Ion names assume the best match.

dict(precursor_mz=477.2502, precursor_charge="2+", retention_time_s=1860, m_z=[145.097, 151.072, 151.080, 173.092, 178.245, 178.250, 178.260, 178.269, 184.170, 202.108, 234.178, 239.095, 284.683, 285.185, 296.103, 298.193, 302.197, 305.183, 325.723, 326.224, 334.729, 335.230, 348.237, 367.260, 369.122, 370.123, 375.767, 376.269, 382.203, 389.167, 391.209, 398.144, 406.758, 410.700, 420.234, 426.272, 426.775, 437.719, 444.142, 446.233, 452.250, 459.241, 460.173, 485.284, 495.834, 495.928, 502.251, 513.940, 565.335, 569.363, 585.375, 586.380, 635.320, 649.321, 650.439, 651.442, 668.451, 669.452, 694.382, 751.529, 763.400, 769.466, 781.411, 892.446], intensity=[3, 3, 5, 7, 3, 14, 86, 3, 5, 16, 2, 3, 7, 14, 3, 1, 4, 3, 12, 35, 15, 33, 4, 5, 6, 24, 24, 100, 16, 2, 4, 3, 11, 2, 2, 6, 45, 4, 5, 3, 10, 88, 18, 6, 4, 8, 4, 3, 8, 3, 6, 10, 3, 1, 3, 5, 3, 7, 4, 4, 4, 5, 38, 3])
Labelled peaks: {"305.183": "y3 +ASK", "452.250": "y4 +F", "565.335": "y5 +I", "694.382": "y6 +E", "781.411": "y7 +S", "391.209": "y7^2", "173.092": "b2 +AT", "389.167": "b4 +SE", "502.251": "b5 +I", "649.321": "b6 +F", "763.400": "y7-H2O", "382.203": "y7-H2O^2", "145.097": "a2"}
Interpretation: ATSEIFASK
Confidence: highly likely, 90%
Modifications: none; Molecular formula: C42H68N10O15; Calculated monoisotopic mass: 952.4866 Da; Taxon: Homo sapiens; Precursor neutral mass: 952.486 Da; Residues the ladder does not order: A1-T2, A7-K9

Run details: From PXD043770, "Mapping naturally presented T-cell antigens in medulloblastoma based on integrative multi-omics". In terms of species, the sample is from Homo sapiens. Conditions of this sample: material: brain tumor tissue; clinical group: medulloblastoma; extract: HLA class I immunoprecipitation (W6/32). Was there a digestion step? No, the peptides were measured without protease treatment. Fragmentation was carried out by CID, with Orbitrap Fusion Lumos as the instrument.